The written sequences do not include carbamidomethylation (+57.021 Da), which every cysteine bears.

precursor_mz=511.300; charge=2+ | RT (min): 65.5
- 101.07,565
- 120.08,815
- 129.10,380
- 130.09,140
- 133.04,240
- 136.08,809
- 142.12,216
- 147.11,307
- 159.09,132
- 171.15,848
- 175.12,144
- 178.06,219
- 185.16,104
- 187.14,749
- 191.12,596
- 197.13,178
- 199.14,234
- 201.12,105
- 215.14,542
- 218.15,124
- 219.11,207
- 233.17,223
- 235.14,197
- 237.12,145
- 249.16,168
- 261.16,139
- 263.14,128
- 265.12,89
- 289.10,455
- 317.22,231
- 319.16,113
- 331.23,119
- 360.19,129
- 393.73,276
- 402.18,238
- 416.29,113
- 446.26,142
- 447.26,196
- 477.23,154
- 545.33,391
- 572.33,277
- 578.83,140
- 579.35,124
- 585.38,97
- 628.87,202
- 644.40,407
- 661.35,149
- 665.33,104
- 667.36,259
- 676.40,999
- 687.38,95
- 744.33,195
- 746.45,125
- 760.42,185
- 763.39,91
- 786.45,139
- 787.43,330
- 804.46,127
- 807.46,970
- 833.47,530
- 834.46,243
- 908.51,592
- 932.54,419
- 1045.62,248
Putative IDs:
  ITYVVDIAK - near certain, 99%
Chemical formula: C48H80N10O14 | Share of listed intensity explained: 34% | Cleavages seen: 8 of 8 | Neutral mass: 1020.585 Da
Fragment matches: 147.11: y1, 218.15: y2, 331.23: y3, 446.26: y4, 545.33: y5, 644.40: y6, 807.46: y7, 908.51: y8, 215.14: b2, 129.10: y1-H2O, 130.09: y1-NH3, 201.12: y2-NH3, 197.13: b2-H2O, 360.19: b3-H2O, 187.14: a2, 477.23: int YVVD, 136.08: imm Y
Probably co-isolated: VVCQIVSSLVKGDK/3 at m/z 511.29, with 199.14: b2, 319.16: y3, 447.26: y4, 746.45: y7, 833.47: y8, 932.54: y9, 1045.62: y10

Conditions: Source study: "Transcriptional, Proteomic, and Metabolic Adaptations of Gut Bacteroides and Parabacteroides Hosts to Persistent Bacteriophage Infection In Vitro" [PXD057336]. Proteins were proteolysed with trypsin. Acquisition details: instrument Orbitrap Exploris 480, fragmentation HCD.